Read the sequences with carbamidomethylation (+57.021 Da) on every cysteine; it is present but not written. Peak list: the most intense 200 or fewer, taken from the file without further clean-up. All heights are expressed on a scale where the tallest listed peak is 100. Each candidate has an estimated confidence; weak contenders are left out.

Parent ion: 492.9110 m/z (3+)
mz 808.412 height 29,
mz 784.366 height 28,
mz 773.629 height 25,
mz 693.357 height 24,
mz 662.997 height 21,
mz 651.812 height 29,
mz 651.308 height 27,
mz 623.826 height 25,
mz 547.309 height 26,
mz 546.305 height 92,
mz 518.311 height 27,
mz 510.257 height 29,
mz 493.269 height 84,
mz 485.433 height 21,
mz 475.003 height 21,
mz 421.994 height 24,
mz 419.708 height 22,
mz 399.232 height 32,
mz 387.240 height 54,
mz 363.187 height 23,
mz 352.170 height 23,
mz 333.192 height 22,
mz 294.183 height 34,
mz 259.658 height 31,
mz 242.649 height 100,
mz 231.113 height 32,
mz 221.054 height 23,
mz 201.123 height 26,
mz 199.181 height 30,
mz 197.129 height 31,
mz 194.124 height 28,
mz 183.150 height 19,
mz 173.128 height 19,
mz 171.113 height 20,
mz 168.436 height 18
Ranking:
  IREFFDM(ox)DLFK, probability 98%
Chemical formula: C69H101N15O19S | Calculated monoisotopic mass: 1475.7119 Da | Explained intensity: 26% | Backbone bonds with an ion: 5 of 10 | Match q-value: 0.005 | Measured neutral mass: 1475.711 Da | Residues the ladder does not order: I1-E3, M7-L9, F10-K11
Peak identities: y2 294.183, y6 784.366, b3 399.232, b4 546.305, b6 808.412, y5-H2O 651.308, a4 518.311, b4 13C 547.309

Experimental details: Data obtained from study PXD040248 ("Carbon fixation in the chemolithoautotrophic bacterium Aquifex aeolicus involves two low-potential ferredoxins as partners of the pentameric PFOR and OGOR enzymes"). Species sampled: Aquifex aeolicus. Sample details: strain: VF5; material: cells; medium: SME mineral medium with H2/CO2 and thiosulfate; time: late exponential phase; extract: soluble fraction. The protease used was trypsin. Data were collected with HCD fragmentation on Q Exactive.